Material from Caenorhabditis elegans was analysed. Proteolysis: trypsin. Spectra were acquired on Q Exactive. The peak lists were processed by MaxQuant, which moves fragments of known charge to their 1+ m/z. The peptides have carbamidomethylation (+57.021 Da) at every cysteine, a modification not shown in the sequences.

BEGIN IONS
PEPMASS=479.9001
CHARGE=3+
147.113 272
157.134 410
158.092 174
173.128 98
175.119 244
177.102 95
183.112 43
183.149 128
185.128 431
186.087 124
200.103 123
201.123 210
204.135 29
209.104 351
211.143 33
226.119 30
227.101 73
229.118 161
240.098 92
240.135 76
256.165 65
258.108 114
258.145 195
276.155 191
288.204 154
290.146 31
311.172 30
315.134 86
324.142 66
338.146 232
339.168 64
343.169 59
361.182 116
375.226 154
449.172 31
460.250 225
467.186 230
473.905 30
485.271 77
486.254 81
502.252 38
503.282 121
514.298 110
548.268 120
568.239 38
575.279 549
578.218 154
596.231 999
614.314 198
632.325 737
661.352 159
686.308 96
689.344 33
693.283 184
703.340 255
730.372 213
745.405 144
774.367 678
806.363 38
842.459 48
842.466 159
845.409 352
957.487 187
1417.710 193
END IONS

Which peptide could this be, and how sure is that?
AHEEEPIEQVEK (almost certain, 99%)

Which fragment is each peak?
y1 (147.113), y2 (276.155), y3 (375.226), y4 (503.282), y5 (632.325), y6 (745.405), y7 (842.459), y8++ (486.254), b2 (209.104), b3 (338.146), b4 (467.186), b5 (596.231), b6 (693.283), b7 (806.363), y2-H2O (258.145), y4-H2O (485.271), y5-H2O (614.314), b4-H2O (449.172), b5-H2O (578.218), a5 (568.239)

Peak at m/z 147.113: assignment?
The peak at m/z 147.113 comes from y1, that is, the last residue (K), charge 1+.

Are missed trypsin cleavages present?
There are none.

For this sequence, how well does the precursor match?
theoretical_mz=479.9001; error=+0.1 ppm.